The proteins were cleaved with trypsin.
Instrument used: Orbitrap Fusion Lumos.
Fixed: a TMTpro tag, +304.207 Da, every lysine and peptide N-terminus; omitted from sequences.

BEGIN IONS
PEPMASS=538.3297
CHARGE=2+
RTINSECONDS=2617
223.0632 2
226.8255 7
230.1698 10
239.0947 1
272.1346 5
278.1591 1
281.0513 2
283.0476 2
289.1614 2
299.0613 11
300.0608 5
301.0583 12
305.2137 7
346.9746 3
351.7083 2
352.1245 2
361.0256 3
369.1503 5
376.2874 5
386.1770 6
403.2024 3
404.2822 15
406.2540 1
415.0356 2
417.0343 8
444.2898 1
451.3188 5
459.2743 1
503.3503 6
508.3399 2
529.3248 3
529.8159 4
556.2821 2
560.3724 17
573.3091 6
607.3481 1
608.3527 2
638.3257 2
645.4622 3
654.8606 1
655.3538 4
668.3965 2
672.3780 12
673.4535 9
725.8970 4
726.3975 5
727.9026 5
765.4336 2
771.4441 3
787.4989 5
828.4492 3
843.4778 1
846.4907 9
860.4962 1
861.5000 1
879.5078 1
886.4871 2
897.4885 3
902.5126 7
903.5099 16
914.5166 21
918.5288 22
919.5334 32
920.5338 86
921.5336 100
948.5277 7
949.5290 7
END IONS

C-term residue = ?
R = arginine.

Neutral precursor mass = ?
1074.645 Da, from (m/z − 1.00728) × 2.

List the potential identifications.
VVGINNR, probable, 95%

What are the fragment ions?
289.1614 y2
403.2024 y3
573.3091 y5
672.3780 y6
404.2822 b1
503.3503 b2
560.3724 b3
673.4535 b4
787.4989 b5
272.1346 y2-NH3
386.1770 y3-NH3
556.2821 y5-NH3
655.3538 y6-NH3
376.2874 a1
645.4622 a4
529.3248 parent-H2O++
529.8159 parent-NH3++
305.2137 intact tag

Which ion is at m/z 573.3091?
The signal at m/z 573.3091 is annotated y5: the last 5 residues (GINNR), charge 1+.